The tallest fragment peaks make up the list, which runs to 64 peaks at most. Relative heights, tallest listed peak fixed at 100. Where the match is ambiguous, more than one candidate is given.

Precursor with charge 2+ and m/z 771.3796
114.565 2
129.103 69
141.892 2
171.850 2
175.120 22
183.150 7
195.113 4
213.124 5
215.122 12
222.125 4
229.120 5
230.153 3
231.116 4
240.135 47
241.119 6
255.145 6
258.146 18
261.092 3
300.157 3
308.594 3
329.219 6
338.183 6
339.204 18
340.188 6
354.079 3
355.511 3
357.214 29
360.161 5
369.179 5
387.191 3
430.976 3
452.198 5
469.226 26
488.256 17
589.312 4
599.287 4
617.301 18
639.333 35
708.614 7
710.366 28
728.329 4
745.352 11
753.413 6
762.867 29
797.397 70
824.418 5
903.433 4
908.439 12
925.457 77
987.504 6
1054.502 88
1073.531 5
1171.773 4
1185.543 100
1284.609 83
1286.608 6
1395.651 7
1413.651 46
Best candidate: KEVMEQSAGIMYR
Certainty: 0.99
Elemental formula: C65H108N18O21S2
Monoisotopic mass: 1540.7378 Da
Precursor mass error: +4.4 ppm
Protein: Ly6/PLAUR domain-containing protein 1 (LYPD1, Q8N2G4)
Taxon: Homo sapiens
Order not shown by the fragments: G9-I10
Assigned peaks:
175.120 → y1
229.120 → internal EV
230.153 → a2
231.116 → internal VM
240.135 → b2-H2O
241.119 → b2-NH3
258.146 → b2
261.092 → internal ME
329.219 → a3
338.183 → y2
339.204 → b3-H2O
340.188 → b3-NH3
357.214 → b3
360.161 → internal EVM
452.198 → y3-NH3
469.226 → y3
488.256 → b4
599.287 → b5-H2O
617.301 → b5
639.333 → y5
710.366 → y6
728.329 → b6-NH3
745.352 → b6
762.867 → p-NH3++
797.397 → y7
903.433 → b8
908.439 → y8-NH3
925.457 → y8
1054.502 → y9
1073.531 → b10
1185.543 → y10
1284.609 → y11
1395.651 → y12-H2O
1413.651 → y12

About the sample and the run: Taxon: Homo sapiens. The fragmentation method was HCD.